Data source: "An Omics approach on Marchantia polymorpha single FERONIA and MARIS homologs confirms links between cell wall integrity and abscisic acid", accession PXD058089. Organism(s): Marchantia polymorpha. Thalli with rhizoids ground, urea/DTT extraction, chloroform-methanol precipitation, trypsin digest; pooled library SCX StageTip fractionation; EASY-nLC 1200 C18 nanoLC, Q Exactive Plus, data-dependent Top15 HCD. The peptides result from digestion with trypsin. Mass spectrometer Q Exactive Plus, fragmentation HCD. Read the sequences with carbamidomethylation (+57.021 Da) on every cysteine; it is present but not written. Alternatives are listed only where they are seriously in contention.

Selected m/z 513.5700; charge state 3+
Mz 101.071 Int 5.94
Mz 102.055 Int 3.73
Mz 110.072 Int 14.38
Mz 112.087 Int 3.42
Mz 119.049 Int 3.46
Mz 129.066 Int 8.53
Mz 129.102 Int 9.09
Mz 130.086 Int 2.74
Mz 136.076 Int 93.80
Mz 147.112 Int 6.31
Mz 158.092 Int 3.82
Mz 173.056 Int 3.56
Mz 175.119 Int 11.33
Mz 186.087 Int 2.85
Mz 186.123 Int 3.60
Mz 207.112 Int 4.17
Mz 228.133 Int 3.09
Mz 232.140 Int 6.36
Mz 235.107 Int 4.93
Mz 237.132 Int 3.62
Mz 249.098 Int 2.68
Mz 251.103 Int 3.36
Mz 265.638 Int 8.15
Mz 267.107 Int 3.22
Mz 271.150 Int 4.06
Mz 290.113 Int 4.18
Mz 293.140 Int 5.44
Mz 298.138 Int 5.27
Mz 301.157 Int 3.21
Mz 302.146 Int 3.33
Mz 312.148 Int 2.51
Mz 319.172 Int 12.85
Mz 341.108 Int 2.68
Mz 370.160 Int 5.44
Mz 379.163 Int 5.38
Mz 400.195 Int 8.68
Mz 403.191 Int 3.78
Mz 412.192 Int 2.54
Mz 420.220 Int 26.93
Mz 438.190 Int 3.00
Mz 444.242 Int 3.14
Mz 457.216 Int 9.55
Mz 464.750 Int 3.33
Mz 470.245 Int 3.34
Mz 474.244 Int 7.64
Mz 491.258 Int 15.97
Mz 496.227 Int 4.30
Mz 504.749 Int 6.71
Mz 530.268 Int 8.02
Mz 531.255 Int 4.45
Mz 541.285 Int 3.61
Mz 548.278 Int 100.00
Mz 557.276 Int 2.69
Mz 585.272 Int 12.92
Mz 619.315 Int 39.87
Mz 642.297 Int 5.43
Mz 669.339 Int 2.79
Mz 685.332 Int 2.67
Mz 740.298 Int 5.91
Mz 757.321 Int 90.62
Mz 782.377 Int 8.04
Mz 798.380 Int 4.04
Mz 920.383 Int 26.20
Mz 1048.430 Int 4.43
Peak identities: {"y_6": 548.278, "Y immonium": 136.076, "b_7": 757.321, "y_7": 619.315, "y_4": 420.220, "b_8": 920.383, "y_5": 491.258, "b_5": 585.272, "y_3": 319.172, "y_1": 175.119, "b_4": 457.216, "b_3": 400.195, "internal-AG": 129.066, "y_6-H2O 2+": 265.638, "y_8": 782.377, "y_6-H2O": 530.268, "y_2": 232.140, "Q immonium": 101.071, "b_7-NH3": 740.298, "b_5 2+": 293.140, "b_7-H2O 2+": 370.160, "b_6": 642.297, "b_7 2+": 379.163, "internal-YA": 235.107, "y_6-NH3": 531.255, "internal-YA-CO": 207.112, "b_2": 271.150, "y_1-NH3": 158.092, "y_4-NH3": 403.191, "E immonium": 102.055, "internal-GD": 173.056, "R-NH3 immonium": 112.087, "y_3-NH3": 302.146, "internal-GQ": 186.087, "a_5": 557.276}
Ranked matches:
- RNEGQGDYAGATSGR (prob. 99%)
Molecular formula: C60H95N23O25
Monoisotopic mass: 1537.6869 Da
Precursor mass error: +0.8 ppm
Intensity explained: 82%
Cleavages seen: 13 of 14
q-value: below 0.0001
Protein's organism: Marchantia polymorpha
Observed mass: 1537.688 Da